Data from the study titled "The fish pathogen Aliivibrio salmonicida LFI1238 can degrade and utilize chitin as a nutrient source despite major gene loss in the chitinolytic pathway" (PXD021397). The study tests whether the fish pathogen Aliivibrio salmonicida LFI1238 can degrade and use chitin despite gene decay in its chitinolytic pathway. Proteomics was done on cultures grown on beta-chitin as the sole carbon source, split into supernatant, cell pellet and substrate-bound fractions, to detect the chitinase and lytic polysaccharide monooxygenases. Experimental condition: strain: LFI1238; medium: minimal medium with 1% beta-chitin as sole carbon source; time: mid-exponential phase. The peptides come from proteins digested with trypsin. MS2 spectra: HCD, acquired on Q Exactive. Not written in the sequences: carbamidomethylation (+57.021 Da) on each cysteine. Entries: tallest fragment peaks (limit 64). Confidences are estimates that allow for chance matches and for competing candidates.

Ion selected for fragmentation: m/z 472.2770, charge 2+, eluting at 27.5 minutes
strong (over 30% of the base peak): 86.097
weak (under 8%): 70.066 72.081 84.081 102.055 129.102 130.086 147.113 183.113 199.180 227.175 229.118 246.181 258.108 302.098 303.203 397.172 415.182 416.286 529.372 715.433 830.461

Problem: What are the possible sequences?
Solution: LN[Deamidated]GEIIGVK, probability 99%

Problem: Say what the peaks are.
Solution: 72.081: V immonium | 84.081: K-17 immonium | 86.097: L/I immonium | 102.055: E immonium | 129.102: y1-18 | 130.086: y1-17 | 147.113: y1 | 199.180: int. II-28 | 227.175: int. II | 229.118: b2 | 246.181: y2 | 302.098: int. N[Deamidated]GE | 303.203: y3 | 397.172: b4-18 | 415.182: b4 | 416.286: y4 | 529.372: y5 | 715.433: y7 | 830.461: y8

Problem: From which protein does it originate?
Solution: Translation initiation factor IF-3 (infC, B6EN33), residues 18 to 26.